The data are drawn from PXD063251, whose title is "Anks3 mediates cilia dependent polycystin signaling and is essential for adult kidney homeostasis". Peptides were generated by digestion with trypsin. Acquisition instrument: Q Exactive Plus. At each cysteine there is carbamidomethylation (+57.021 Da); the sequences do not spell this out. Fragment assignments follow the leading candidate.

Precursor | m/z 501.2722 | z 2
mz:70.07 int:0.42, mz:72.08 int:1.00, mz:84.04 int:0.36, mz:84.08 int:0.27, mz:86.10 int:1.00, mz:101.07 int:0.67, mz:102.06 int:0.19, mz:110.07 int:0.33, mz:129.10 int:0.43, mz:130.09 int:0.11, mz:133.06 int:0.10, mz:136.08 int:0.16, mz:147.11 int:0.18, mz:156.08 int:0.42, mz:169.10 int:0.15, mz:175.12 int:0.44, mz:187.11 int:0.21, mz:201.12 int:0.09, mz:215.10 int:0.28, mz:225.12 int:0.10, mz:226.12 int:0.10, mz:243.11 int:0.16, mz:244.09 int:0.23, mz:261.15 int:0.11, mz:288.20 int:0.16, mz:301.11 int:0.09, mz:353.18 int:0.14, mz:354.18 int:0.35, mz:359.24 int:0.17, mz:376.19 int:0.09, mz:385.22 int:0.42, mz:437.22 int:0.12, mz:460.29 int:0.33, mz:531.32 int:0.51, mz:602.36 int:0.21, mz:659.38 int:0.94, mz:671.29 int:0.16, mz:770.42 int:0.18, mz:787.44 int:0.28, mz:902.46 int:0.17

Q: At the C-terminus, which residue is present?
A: Arginine, R.

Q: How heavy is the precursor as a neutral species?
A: 1000.530 Da. Working: subtract the proton mass 1.00728 from the m/z, then multiply by 2.

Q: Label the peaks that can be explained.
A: 175.12 [y1 +R] | 288.20 [y2 +L] | 359.24 [y3 +A] | 460.29 [y4 +T] | 531.32 [y5 +A] | 602.36 [y6 +A] | 659.38 [y7 +G] | 787.44 [y8 +Q] | 902.46 [y9 +D] | 215.10 [b2 +VD] | 770.42 [y8-NH3] | 385.22 [y8-H2O 2+] | 187.11 [a2] | 244.09 [DQ internal] | 301.11 [DQG internal] | 72.08 [imm V] | 84.04 [imm Q-NH3] | 86.10 [imm L/I] | 101.07 [imm Q]

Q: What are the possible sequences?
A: VDQGAATALR
Confidence in the match: high
Other candidates: -

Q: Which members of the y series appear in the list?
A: y1, y2, y3, y4, y5, y6, y7, y8 and y9.

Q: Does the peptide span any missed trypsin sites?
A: The peptide contains none.

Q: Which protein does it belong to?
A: Golgin subfamily A member 5 (Golga5, Q9QYE6), residues 18 to 27.